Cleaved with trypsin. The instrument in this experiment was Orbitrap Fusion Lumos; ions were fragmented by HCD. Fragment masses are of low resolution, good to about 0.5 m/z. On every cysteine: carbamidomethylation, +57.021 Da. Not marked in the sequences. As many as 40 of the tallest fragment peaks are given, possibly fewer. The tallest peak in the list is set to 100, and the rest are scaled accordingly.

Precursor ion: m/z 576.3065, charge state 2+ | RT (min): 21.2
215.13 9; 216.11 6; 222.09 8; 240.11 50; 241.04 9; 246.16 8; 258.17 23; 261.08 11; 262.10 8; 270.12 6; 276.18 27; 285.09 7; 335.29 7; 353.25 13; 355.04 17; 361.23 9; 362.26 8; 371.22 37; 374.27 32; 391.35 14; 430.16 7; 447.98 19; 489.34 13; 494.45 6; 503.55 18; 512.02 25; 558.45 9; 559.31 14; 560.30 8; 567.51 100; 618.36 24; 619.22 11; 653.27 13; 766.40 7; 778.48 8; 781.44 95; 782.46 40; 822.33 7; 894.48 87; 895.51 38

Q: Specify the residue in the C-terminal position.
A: Lysine (K)

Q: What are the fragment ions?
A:
b2-H2O: 240.11
b2: 258.17
b3-H2O: 353.25
b3: 371.22
y3: 374.27
y6(2+): 391.35
y7(2+): 447.98
y4: 489.34
y8(2+): 512.02
parent-H2O(2+): 567.51
y5: 618.36
y5 M+1: 619.22
b6: 778.48
y6: 781.44
y6 M+1: 782.46
y7: 894.48
y7 M+1: 895.51

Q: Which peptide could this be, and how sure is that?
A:
1. EKIYEDARK (99%)